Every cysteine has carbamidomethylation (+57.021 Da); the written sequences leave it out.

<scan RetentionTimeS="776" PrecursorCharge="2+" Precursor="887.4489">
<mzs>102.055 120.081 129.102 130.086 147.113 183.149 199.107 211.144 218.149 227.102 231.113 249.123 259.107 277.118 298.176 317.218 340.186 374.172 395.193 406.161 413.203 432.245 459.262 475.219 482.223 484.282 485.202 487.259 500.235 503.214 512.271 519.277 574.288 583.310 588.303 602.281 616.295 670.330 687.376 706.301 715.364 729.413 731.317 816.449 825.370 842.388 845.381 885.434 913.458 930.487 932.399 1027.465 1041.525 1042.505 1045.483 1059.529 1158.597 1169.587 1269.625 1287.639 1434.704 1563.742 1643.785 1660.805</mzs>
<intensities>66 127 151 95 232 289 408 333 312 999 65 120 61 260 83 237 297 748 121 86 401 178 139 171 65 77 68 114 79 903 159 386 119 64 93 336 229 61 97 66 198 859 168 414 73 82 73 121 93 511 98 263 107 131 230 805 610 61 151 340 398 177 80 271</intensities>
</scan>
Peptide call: IPEFEVENSPLSDVAK
Est. probability: 0.99
Monoisotopic mass: 1772.8832 Da | Residues the ladder does not order: P10-L11
Assigned peaks: 147.113 y1 +K | 218.149 y2 +A | 317.218 y3 +V | 432.245 y4 +D | 519.277 y5 +S | 729.413 y7 +PL | 816.449 y8 +S | 930.487 y9 +N | 1059.529 y10 +E | 1158.597 y11 +V | 1287.639 y12 +E | 1434.704 y13 +F | 1563.742 y14 +E | 1660.805 y15 +P | 211.144 b2 +IP | 340.186 b3 +E | 487.259 b4 +F | 616.295 b5 +E | 715.364 b6 +V | 1045.483 b9 +ENS | 129.102 y1-H2O | 130.086 y1-NH3 | 913.458 y9-NH3 | 1041.525 y10-H2O | 1042.505 y10-NH3 | 1269.625 y12-H2O | 1643.785 y15-NH3 | 1027.465 b9-H2O | 183.149 a2 | 459.262 a4 | 588.303 a5 | 199.107 int. PE-CO | 227.102 int. PE | 249.123 int. EF-CO | 259.107 int. EF-H2O | 277.118 int. EF | 298.176 int. SPL | 374.172 int. PEF | 406.161 int. EFE | 413.203 int. PLSD | 503.214 int. PEFE | 512.271 int. PLSDV | 583.310 int. PLSDVA | 602.281 int. PEFEV | 102.055 E immonium | 120.081 F immonium

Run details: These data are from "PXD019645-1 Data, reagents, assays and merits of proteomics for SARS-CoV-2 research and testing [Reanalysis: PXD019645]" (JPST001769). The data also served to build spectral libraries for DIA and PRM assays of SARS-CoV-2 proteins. Protease: trypsin. Acquired on Orbitrap Fusion Lumos.